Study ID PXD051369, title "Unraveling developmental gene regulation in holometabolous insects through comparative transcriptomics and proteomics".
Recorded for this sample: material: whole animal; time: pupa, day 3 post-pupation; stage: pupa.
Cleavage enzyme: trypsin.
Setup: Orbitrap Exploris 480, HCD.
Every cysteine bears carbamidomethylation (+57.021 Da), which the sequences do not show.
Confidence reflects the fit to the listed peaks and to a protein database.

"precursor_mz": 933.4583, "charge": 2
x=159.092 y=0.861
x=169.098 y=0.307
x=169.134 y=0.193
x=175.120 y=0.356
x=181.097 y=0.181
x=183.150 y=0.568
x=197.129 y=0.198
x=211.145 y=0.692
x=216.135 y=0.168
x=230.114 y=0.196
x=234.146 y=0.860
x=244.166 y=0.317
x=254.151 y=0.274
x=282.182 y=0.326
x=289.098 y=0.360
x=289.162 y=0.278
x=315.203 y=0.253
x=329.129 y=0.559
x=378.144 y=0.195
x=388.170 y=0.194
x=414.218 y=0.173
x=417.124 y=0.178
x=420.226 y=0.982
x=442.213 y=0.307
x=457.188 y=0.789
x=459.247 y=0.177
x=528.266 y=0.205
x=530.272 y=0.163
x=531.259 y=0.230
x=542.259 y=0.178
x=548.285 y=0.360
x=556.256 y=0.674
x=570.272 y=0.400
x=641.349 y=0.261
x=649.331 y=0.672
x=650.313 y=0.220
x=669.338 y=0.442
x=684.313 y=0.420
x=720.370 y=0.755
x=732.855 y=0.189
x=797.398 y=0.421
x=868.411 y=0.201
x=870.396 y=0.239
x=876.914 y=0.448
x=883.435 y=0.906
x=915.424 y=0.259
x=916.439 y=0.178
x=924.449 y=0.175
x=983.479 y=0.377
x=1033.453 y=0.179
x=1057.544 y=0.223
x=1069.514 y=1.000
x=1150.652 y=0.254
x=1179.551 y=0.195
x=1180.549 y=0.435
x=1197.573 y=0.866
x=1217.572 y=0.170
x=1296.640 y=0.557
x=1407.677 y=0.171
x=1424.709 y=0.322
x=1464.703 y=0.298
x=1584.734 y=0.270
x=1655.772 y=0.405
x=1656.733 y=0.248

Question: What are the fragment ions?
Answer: W immonium 159.092, int. PA 169.098, a_2 183.150, b_2 211.145, y_2-H2O 216.135, int. TQ 230.114, y_2 234.146, b_3 282.182, int. CQ 289.098, int. PAC 329.129, a_4 414.218, y_3 420.226, b_4 442.213, int. PACQ 457.188, y_4-H2O 530.272, y_4-NH3 531.259, y_4 548.285, int. PACQV 556.256, b_5 570.272, a_6 641.349, y_5 649.331, b_6 669.338, int. PACQVQ 684.313, y_6 720.370, b_7 797.398, y_14^2 876.914, y_7 883.435, precursor-H2O^2 924.449, b_8 983.479, y_8 1069.514, y_9-NH3 1180.549, y_9 1197.573, b_10 1217.572, y_10 1296.640, y_11-NH3 1407.677, y_11 1424.709, y_12 1584.734, y_13 1655.772

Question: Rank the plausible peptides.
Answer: LPACQVQWYATQWSK
Estimated probability: 99%
Alternatives: -

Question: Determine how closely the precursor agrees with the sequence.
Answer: Referenced to the computed m/z of 933.4538, the error is +4.8 ppm.